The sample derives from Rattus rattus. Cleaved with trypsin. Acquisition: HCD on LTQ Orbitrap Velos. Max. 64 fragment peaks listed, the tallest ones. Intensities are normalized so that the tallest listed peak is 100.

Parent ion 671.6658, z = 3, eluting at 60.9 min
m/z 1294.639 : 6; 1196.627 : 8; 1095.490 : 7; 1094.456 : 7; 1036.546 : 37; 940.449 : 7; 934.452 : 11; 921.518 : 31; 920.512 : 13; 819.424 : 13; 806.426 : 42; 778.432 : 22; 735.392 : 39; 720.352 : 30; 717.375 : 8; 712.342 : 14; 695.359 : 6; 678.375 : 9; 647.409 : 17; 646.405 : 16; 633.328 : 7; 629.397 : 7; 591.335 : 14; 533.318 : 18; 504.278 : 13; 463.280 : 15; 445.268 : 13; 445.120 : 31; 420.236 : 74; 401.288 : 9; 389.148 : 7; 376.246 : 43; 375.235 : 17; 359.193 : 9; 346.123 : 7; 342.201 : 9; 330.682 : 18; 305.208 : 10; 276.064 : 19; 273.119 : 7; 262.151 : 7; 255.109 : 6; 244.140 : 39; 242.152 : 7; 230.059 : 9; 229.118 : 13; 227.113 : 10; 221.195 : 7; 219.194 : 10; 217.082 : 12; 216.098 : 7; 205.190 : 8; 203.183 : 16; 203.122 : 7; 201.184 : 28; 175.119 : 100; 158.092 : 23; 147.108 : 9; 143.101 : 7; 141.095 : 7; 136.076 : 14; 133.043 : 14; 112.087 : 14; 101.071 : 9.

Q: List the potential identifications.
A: (+304.21)-ASQSGALC(+57.02)DVSEELSR
Match confidence: high, 99%

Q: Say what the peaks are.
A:
175.12	y1
376.25	b1
806.43	b6
244.14	y2-H2O
735.39	b5
720.35	y6
158.09	y1-NH3
778.43	a6
276.06	internal C(+57.02)D
375.24	y3
463.28	b2
133.04	imm. C(cam)
112.09	imm. R-NH3
591.34	b3
504.28	y4
445.27	b2-H2O
819.42	y7
217.08	internal SE
934.45	y8
305.21	tag ion
101.07	imm. Q
678.38	b4
717.38	b5-H2O
389.15	internal LC(+57.02)D
273.12	internal QSG
216.10	internal SQ
346.12	internal SEE
1094.46	y9
262.15	y2
633.33	y5
242.15	internal GAL
255.11	internal QSG-H2O

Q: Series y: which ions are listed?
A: y1, y2, y3, y4, y5, y6, y7, y8 and y9.

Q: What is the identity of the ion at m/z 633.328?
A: m/z 633.328 is y5: the last 5 residues (EELSR), charge 1+.

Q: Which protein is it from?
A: Taxilin alpha (Txlna, B2GV14, Rattus norvegicus), residues 61 to 76 (other genes whose proteins hold it: 1).